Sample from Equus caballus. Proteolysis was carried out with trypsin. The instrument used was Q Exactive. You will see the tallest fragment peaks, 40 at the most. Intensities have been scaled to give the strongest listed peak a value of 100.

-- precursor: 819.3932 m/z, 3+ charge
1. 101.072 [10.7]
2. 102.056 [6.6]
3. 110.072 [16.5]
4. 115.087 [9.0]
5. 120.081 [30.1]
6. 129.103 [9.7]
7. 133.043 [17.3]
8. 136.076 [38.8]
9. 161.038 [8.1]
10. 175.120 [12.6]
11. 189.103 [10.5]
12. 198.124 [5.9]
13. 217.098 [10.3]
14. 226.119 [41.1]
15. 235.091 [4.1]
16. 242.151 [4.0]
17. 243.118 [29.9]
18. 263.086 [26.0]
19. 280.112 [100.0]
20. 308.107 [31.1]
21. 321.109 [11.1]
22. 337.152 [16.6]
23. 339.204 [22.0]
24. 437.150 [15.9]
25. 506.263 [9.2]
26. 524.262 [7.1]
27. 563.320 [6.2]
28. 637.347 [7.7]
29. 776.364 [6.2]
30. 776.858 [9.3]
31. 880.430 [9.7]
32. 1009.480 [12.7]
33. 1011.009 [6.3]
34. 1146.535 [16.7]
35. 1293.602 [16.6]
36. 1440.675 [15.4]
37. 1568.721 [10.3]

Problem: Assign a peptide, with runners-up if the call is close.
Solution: C[+57.0215]FEPQLLQFFHENEIWYR (99%)

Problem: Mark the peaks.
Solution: y1 at 175.120; y3 at 524.262; y4 at 637.347; y6 at 880.430; y7 at 1009.480; y8 at 1146.535; y9 at 1293.602; y10 at 1440.675; y11 at 1568.721; b2 at 308.107; b3 at 437.150; y11-NH3 2+ at 776.364; a1 at 133.043; a2 at 280.112; internal PQ-CO at 198.124; internal PQ at 226.119; internal QL at 242.151; internal PQL at 339.204; imm. Q at 101.072; imm. E at 102.056; imm. H at 110.072; imm. F at 120.081; imm. Y at 136.076

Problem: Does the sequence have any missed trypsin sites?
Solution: Missed sites: 0.

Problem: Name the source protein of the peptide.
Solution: Coagulation factor XII (F12, F7DGR1), residues 135 to 152.

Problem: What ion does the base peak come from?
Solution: The identity of the m/z 280.112 peak is a2: the first 2 residues (CF), charge 1+, minus CO.